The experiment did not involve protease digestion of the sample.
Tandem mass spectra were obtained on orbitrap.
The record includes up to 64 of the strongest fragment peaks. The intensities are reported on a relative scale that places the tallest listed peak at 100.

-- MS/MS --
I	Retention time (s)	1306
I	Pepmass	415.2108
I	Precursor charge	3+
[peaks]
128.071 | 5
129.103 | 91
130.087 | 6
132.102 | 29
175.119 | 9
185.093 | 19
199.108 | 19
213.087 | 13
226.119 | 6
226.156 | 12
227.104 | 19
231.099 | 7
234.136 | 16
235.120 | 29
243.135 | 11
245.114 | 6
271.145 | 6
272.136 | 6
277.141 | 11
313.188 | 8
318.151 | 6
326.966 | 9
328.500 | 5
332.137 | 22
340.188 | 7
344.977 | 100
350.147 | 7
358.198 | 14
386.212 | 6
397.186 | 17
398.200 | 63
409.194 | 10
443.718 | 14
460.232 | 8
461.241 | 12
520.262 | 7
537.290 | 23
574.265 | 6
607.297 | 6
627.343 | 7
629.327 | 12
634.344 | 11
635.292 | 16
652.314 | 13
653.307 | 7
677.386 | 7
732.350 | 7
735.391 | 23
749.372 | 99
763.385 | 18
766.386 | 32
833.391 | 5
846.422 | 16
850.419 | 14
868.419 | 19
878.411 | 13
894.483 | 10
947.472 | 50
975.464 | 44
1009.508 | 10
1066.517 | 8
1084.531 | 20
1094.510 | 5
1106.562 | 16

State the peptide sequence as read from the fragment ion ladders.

With a charge of 3+, the precursor at m/z 415.2108 amounts to 1242.611 Da as a neutral molecule.

Beginning at water plus a proton (19.018), read the y ions from the C-terminus:
y1 132.102: +113.084 = L/I
y3 358.198: +226.096 = a gap that fits E + P (order open)
y5 629.327: +271.129 = a gap that fits D + R (order open)
y6 766.386: +137.059 = H
y7 894.483: +128.097 = K
y8 1009.508: +115.025 = D
y9 1106.562: +97.054 = P
Mass difference, last y ion to MH+: 137.06 = H

b fragments, read from the N-terminus, starting with one proton (1.007):
b2 235.120: +234.113 = a gap that fits A + Y, or F + S, or H + P (order open)
b3 350.147: +115.027 = D

That gives HPDKH<271.129><226.096>L; these steps do not settle the rest. L stands for leucine or isoleucine, which have the same mass.

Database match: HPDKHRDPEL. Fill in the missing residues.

RD accounts for the 271.129 gap (calc. 271.128).
PE accounts for the 226.096 gap (calc. 226.095).
The peptide's calculated mass is 1242.611 Da.

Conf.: secure, 99%
Peak annotations: internal PDKHRD at 749.37, y6 at 766.39, y1 at 132.10, b2 at 235.12, internal DKHR at 537.29, b3-H2O at 332.14, b7-H2O at 868.42, y9 at 1106.56, b7++ at 443.72, y3 at 358.20, y5 at 629.33, y2-H2O at 243.14, internal PDKHR at 634.34, y7 at 894.48, y8 at 1009.51, internal HRD at 409.19, b4-H2O at 460.23, y3-H2O at 340.19, b3 at 350.15, b9-H2O at 1094.51